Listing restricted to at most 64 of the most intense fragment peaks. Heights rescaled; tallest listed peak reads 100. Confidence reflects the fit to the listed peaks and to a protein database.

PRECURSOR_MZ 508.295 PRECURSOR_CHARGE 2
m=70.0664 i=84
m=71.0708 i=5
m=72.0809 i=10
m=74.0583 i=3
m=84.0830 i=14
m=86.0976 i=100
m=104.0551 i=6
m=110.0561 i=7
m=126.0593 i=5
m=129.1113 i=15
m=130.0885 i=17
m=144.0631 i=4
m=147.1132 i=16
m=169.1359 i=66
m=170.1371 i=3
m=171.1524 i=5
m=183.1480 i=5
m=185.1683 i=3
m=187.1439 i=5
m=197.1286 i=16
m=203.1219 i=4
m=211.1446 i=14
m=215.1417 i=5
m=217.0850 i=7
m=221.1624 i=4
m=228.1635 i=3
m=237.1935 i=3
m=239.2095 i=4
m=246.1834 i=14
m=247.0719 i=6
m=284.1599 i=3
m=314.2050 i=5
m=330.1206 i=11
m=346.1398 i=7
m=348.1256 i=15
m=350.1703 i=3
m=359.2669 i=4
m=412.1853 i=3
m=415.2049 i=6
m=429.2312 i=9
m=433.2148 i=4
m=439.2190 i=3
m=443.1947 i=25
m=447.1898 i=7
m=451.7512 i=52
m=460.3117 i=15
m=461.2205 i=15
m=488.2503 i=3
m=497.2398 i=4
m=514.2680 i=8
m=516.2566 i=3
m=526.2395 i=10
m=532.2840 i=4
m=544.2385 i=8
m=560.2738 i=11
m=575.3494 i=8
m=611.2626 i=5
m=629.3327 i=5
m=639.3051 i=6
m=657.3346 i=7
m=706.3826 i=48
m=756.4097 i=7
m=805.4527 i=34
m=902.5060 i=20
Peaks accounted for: {"y1": 147.1132, "y2": 246.1834, "y3": 359.2669, "y4": 460.3117, "y5": 575.3494, "y6": 706.3826, "y7": 805.4527, "y8": 902.5060, "y8 2+": 451.7512, "b2": 211.1446, "b6": 657.3346, "y1-NH3": 130.0885, "a2": 183.1480, "a6": 629.3327, "internal PV-CO": 169.1359, "internal TL-CO": 187.1439, "internal PV": 197.1286, "internal TL": 215.1417, "internal DT": 217.0850, "internal MD": 247.0719, "internal TLV": 314.2050, "internal VMD": 346.1398, "internal MDT": 348.1256, "internal DTLV": 429.2312, "internal PVMD": 443.1947, "internal VMDT": 447.1898, "internal PVMDT": 544.2385, "P immonium": 70.0664, "V immonium": 72.0809, "T immonium": 74.0583, "K-NH3 immonium": 84.0830, "L/I immonium": 86.0976, "M immonium": 104.0551, "P immonium iso1": 71.0708, "internal PV-CO iso1": 170.1371}
Rank 1: IPVMDTLVK
Match probability: 0.99
Competing matches: none
Mods: none
Monoisotopic mass: 1014.5784 Da
Bonds covered: 8 of 8
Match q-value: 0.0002
Protein's organism: Apis mellifera
Termini: one end was not made by the enzyme

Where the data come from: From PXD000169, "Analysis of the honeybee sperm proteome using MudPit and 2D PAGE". Sample: Apis mellifera. Sample details: material: sperm; time: adult male, 2-3 weeks after emergence; method: MudPIT, strong cation exchange then C18, Agilent QTOF. The digest was prepared with trypsin.